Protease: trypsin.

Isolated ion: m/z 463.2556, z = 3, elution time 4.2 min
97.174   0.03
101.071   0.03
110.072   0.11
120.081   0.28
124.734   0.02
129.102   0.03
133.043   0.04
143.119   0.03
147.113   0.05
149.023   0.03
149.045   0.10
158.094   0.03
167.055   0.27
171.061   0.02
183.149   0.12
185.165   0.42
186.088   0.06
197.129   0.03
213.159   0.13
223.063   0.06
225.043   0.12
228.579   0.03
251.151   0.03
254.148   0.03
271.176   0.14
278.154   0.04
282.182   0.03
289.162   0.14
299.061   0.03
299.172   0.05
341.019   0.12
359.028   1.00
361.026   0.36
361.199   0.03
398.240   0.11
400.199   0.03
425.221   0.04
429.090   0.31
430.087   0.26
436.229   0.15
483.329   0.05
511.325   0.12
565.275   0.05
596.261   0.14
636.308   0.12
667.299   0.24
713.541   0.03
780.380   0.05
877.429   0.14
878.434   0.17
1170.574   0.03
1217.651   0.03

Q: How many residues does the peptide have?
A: 14 residues in total.

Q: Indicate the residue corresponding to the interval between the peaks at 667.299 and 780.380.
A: A gap of 113.081 fits leucine or isoleucine (L/I), residue mass 113.084.

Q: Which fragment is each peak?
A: 289.16: y3; 436.23: y4; 596.26: y5; 667.30: y6; 780.38: y7; 877.43: y8; 213.16: b2; 398.24: b5; 511.33: b6; 158.09: y1-NH3; 185.17: a2; 483.33: a6; 186.09: internal GAG; 282.18: internal PLA; 299.17: internal IGAG; 120.08: immonium F; 133.04: immonium C(cam)

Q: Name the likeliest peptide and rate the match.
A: VIGAGLPLAC[+57.0215]FGGR
Reliability: 99%

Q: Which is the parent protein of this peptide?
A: Glutamate-1-semialdehyde 2,1-aminomutase (hemL, P56115, Helicobacter pylori), residues 266 to 279.

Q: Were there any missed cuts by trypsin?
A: Zero.

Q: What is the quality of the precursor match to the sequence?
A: The deviation from the calculated m/z of 463.2553 is +0.6 ppm.